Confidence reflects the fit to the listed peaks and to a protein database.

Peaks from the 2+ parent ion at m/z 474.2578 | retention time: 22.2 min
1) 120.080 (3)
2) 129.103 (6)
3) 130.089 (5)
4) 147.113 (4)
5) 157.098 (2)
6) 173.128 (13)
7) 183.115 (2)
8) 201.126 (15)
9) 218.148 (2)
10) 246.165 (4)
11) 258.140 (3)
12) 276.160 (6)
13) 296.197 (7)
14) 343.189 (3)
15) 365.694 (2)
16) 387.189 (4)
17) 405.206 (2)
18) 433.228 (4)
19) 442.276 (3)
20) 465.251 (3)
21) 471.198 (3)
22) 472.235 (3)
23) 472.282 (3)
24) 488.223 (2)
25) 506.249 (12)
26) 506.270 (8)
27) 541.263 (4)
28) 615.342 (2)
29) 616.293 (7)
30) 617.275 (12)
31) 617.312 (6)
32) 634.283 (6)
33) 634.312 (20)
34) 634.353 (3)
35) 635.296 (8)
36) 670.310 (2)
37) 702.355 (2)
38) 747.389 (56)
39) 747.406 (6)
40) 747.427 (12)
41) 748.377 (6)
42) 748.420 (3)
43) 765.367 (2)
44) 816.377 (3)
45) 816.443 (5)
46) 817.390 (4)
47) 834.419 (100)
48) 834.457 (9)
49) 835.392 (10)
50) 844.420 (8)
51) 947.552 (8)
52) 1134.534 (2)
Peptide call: ISIQTEEK (confident, 99%)
Modified residues: none | Monoisotopic mass: 946.4971 Da | Mass error: +4.1 ppm | Cleavages seen: 7 of 7
Peak annotations: y7 at 834.419, y6 at 747.389, y5 at 634.312, b2 at 201.126, a2 at 173.128, y4 at 506.249, y5-NH3 at 617.275, y5-H2O at 616.293, b3-H2O at 296.197, y2 at 276.160, y1-H2O at 129.103, y1-NH3 at 130.089, y3-H2O at 387.189, y1 at 147.113, y7-NH3 at 817.390, y2-H2O at 258.140, precursor-H2O 2+ at 465.251, b4 at 442.276, y6-NH3 2+ at 365.694, y3 at 405.206, b2-H2O at 183.115

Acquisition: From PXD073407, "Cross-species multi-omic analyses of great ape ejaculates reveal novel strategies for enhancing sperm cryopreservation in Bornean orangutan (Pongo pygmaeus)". The study covers Pan troglodytes and Pongo pygmaeus. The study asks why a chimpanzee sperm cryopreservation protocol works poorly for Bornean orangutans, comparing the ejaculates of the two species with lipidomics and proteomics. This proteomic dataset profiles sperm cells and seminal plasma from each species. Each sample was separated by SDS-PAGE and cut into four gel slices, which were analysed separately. Digestion protease: trypsin. Spectra from Orbitrap Fusion.